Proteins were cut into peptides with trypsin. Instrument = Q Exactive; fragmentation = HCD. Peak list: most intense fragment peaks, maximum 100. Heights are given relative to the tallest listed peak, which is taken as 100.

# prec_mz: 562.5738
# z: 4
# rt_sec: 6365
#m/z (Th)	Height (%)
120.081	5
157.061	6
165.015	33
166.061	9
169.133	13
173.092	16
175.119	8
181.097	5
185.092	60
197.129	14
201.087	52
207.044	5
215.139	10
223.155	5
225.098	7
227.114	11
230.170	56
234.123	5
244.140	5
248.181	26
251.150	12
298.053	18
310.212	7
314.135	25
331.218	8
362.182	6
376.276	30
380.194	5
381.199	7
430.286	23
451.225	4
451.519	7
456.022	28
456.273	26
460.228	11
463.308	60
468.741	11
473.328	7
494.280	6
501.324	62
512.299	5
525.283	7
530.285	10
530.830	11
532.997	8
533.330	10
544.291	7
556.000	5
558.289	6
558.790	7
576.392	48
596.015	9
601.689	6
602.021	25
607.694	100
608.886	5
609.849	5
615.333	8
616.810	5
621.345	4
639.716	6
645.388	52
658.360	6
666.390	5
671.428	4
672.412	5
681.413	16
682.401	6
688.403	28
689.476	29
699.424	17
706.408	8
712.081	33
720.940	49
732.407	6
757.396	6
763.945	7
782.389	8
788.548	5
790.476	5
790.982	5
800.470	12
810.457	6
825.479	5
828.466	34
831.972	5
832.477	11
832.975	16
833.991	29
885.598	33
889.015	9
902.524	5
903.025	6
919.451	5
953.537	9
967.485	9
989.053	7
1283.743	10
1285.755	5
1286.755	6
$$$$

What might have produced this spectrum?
{"(ac)-AAEIHSRPQSSRPVLLSK(tmt)": 0.99}

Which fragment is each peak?
| m/z | ion |
|---|---|
| 185.092 | b2 |
| 223.155 | y2-H2O^2 |
| 230.170 | intact tag |
| 310.212 | int. PVL |
| 314.135 | b3 |
| 362.182 | int. EIH-H2O |
| 376.276 | y1 |
| 380.194 | int. EIH |
| 381.199 | int. HSR |
| 463.308 | y2 |
| 494.280 | int. IHSR |
| 532.997 | y12^3 |
| 533.330 | y12^3+i |
| 576.392 | y3 |
| 607.694 | y14^3 |
| 645.388 | y15^3 |
| 672.412 | y10^2 |
| 688.403 | y16^3 |
| 689.476 | y4 |
| 712.081 | y17^3 |
| 720.940 | y11^2 |
| 788.548 | y5 |
| 790.476 | y12-NH3^2 |
| 790.982 | y12-NH3^2+i |
| 833.991 | y13-NH3^2 |
| 885.598 | y6 |
| 902.524 | y14-NH3^2 |
| 903.025 | y14-NH3^2+i |

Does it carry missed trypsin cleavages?
No.

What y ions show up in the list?
y1, y2, y3, y4, y5, y6, y10, y11, y12, y14, y15, y16 and y17.